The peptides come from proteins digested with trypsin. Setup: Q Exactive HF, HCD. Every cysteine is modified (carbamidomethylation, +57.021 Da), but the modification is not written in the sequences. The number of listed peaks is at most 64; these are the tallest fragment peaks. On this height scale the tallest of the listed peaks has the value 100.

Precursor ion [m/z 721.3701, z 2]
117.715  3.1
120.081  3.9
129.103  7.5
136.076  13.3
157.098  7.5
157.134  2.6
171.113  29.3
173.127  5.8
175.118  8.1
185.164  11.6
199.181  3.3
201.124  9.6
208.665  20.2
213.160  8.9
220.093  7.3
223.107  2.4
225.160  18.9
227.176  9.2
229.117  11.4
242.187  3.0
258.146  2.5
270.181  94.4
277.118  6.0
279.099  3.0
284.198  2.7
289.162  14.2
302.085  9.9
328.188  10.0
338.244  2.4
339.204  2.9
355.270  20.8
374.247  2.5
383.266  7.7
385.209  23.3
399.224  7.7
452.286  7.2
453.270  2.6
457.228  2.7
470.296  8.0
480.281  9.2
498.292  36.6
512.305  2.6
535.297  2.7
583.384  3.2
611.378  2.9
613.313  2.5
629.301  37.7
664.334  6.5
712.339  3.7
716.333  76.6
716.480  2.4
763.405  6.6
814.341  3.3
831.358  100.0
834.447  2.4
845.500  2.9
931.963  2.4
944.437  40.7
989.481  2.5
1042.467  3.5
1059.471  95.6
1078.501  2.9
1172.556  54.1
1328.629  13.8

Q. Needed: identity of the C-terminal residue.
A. Arginine (R).

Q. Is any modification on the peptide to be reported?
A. No, nothing to report.

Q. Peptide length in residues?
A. Its length is 13 residues.

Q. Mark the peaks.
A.
- y1 +R, 175.118
- y2 +N, 289.162
- y5 +PNE, 629.301
- y6 +S, 716.333
- y7 +D, 831.358
- y8 +I, 944.437
- y9 +D, 1059.471
- y10 +L, 1172.556
- y12 +GV, 1328.629
- b2 +IG, 171.113
- b3 +V, 270.181
- b4 +L, 383.266
- b5 +D, 498.292
- b6 +I, 611.378
- y7-NH3, 814.341
- b5-H2O, 480.281
- a3, 242.187
- a4, 355.270
- a5, 470.296
- a6, 583.384
- int. GV-CO, 129.103
- int. GV, 157.098
- int. VL-CO, 185.164
- int. LD-CO, 201.124
- int. VL, 213.160
- int. LD, 229.117
- int. VLD, 328.188
- int. GVLD, 385.209
- int. LDID, 457.228

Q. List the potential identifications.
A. IGVLDIDSPNENR
How sure: 99%

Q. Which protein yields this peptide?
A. Histidine kinase (BSQ49_04625, A0A3Q8CK38, Liquorilactobacillus hordei), residues 117 to 129.